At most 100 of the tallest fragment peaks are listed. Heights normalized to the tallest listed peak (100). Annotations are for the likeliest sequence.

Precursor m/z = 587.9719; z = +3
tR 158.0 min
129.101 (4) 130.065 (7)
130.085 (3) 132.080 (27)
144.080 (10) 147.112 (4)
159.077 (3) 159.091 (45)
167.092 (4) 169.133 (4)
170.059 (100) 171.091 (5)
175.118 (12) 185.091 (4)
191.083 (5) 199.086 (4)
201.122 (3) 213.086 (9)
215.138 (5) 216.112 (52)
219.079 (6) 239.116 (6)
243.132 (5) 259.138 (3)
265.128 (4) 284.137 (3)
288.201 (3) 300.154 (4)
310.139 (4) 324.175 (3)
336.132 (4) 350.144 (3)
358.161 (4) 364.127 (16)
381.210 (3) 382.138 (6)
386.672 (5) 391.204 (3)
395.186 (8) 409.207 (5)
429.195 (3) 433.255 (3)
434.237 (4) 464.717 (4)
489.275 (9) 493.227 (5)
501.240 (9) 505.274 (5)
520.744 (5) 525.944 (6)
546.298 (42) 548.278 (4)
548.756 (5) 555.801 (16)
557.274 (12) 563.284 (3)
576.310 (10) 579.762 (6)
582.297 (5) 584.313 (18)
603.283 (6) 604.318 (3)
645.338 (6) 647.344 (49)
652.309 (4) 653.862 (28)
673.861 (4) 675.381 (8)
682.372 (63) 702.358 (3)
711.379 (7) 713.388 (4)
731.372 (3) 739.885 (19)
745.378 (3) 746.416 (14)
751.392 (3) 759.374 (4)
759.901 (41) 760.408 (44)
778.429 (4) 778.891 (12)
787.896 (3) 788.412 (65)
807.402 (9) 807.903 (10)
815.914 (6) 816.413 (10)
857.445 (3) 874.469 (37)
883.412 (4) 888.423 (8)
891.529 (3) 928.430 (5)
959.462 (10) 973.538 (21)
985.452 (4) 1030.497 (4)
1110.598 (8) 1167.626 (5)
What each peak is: 159.091 immonium W | 175.118 y1 | 259.138 y2-NH3 | 284.137 b2 | 310.139 int PDP | 324.175 y7++ | 391.204 int PVH(cam) | 395.186 b6++ | 409.207 int PDPV | 489.275 y5 | 493.227 b8-NH3++ | 525.944 y15+++ | 546.298 y6 | 582.297 p-NH3+++ | 584.313 y11++ | 603.283 int PDPVH(cam) | 604.318 int PVH(cam)VN | 647.344 y7 | 673.861 y13-NH3++ | 682.372 y13++ | 702.358 int PDPVH(cam)V | 731.372 y14-NH3++ | 739.885 y14++ | 788.412 y15++ | 857.445 y9-NH3 | 874.469 y9 | 973.538 y10 | 985.452 b8-NH3 | 1167.626 y11
Likeliest peptide: WPDPVH(cam)VNITGGGVTR (prob. 55%); alternatively WPD(cam)PVHVNITGGGVTR (prob. 15%); alternatively something unlisted (prob. 30%)
The doubt is over which residue is modified.
Neutral mass: 1760.894 Da

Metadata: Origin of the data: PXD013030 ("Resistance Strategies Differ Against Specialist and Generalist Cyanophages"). Recorded for this sample: organism: Synechococcus; treatment: cyanophage infection. The digestion used trypsin. The fragmentation method was HCD, and the measurements were made on Q Exactive.